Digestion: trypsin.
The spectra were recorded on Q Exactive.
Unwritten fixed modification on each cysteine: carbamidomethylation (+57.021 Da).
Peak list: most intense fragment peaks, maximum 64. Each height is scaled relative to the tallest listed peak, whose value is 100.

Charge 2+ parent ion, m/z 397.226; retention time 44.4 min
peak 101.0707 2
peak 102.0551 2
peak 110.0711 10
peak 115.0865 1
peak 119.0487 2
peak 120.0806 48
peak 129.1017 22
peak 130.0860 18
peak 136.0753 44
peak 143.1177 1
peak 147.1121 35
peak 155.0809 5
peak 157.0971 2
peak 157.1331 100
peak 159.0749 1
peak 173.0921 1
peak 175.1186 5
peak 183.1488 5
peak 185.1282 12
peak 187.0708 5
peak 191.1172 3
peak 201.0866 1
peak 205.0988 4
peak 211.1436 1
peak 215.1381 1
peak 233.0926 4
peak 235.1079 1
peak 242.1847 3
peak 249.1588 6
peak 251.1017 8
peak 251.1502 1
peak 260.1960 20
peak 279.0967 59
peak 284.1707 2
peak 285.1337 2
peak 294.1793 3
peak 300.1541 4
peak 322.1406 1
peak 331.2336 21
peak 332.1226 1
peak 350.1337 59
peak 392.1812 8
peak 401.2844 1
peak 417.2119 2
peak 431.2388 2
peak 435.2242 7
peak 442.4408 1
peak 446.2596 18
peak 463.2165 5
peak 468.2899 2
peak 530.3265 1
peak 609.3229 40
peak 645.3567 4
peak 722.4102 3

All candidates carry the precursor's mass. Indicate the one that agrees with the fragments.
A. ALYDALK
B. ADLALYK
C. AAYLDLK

Choice A (ALYDALK). For the b and y ions, the match counts are 8 for A, 4 for B and 3 for C.

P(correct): 99%
Peak assignments: 157.1331 [a2], 279.0967 [internal YD], 350.1337 [internal YDA], 136.0753 [Imm-Y], 609.3229 [y5], 147.1121 [y1], 129.1017 [y1-H2O], 331.2336 [y3], 260.1960 [y2], 446.2596 [y4], 130.0860 [y1-NH3], 185.1282 [b2], 392.1812 [internal LYD], 251.1017 [internal YD-CO], 435.2242 [a4], 463.2165 [b4], 187.0708 [internal DA], 300.1541 [internal DAL], 722.4102 [y6], 242.1847 [y2-H2O], 159.0749 [internal DA-CO]